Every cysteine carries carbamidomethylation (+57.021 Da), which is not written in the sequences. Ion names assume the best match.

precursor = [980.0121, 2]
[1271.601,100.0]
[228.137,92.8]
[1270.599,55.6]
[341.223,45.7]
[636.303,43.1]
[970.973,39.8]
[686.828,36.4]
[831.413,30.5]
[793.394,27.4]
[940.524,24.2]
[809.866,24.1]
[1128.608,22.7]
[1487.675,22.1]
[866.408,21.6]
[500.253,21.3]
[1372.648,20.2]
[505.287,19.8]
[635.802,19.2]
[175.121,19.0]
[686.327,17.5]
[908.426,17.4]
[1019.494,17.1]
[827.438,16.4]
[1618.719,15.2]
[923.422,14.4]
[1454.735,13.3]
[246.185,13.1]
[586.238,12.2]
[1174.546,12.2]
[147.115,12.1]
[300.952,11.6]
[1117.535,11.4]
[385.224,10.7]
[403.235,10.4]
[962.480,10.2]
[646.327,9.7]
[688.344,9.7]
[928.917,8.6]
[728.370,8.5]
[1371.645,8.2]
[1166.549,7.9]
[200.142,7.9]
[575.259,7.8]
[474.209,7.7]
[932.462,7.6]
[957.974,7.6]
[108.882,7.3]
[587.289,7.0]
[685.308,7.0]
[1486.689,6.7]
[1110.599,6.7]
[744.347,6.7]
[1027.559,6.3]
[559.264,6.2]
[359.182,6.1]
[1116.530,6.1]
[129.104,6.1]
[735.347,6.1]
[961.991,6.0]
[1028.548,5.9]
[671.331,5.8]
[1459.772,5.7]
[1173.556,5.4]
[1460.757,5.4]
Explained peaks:
* 147.12 = y1
* 246.19 = y2
* 505.29 = y4
* 831.41 = y8
* 932.46 = y9
* 1019.49 = y10
* 1459.77 = y14
* 385.22 = b3
* 500.25 = b4
* 728.37 = b6
* 827.44 = b7
* 940.52 = b8
* 1027.56 = b9
* 1128.61 = b10
* 1454.74 = b14
* 793.39 = b15^2+
* 129.10 = y1-H2O
* 1110.60 = b10-H2O
* 359.18 = internal-MQV
* 474.21 = internal-DMQV
* 586.24 = internal-PGGDMQ
Best hit: RIDDEVVISTPGGDMQVK
Probability correct: 99%
Mods: none; Elemental formula: C82H139N23O30S; Share of listed intensity explained: 27%; Cleavages seen: 11 of 17; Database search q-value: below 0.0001; Protein: Transcription elongation factor GreA (greA, A0A2R8A0Z4); Measured neutral mass: 1958.010 Da; Stretches of unproven order: R1-D3, E5-V6, P11-D14

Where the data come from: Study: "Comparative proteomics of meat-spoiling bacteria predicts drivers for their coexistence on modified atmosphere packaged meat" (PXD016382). Conditions of this sample: material: bacterial cells; medium: meat simulation medium; time: exponential growth phase. Digested with trypsin. MS2 spectra: HCD, acquired on Q Exactive HF-X.